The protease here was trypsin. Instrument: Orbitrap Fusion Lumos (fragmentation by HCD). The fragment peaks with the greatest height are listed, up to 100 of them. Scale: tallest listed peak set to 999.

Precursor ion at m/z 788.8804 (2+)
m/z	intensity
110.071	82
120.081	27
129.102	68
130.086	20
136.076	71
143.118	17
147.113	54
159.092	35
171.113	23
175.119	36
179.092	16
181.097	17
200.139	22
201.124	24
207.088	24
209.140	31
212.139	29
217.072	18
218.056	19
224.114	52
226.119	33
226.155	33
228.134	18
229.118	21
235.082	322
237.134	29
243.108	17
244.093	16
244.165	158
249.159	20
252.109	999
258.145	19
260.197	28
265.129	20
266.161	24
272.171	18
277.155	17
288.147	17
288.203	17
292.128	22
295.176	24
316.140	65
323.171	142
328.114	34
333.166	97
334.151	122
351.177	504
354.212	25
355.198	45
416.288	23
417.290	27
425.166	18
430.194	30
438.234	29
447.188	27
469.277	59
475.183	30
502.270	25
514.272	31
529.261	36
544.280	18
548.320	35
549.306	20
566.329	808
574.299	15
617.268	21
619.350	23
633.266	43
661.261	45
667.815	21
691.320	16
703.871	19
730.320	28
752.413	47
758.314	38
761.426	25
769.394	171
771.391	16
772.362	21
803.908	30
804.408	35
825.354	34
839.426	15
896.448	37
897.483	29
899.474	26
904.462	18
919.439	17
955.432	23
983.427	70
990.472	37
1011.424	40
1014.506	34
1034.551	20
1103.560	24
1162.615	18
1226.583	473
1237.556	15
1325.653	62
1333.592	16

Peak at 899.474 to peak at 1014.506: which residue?
Between the peaks lies a gap of 115.032, matching aspartate (D), for which the residue mass is 115.027.

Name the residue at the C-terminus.
It is lysine (K).

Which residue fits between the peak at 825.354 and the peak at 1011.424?
The step is 186.070; tryptophan (W) has residue mass 186.079 and matches it.

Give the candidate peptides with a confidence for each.
1) NHVPDDFWPPQPK (confidence 0.99)

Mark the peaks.
147.11 y1 | 244.17 y2 | 469.28 y4 | 566.33 y5 | 752.41 y6 | 899.47 y7 | 1014.51 y8 | 1226.58 y10 | 1325.65 y11 | 252.11 b2 | 351.18 b3 | 825.35 b7 | 1011.42 b8 | 1333.59 b11 | 129.10 y1-H2O | 130.09 y1-NH3 | 226.16 y2-H2O | 354.21 y3-H2O | 355.20 y3-NH3 | 549.31 y5-NH3 | 235.08 b2-NH3 | 333.17 b3-H2O | 334.15 b3-NH3 | 661.26 b6-NH3 | 224.11 a2 | 209.14 internal HV-CO | 226.12 internal PQ | 237.13 internal HV | 323.17 internal PPQ | 328.11 internal PDD | 475.18 internal PDDF | 758.31 internal PDDFWP | 110.07 imm. H | 120.08 imm. F | 159.09 imm. W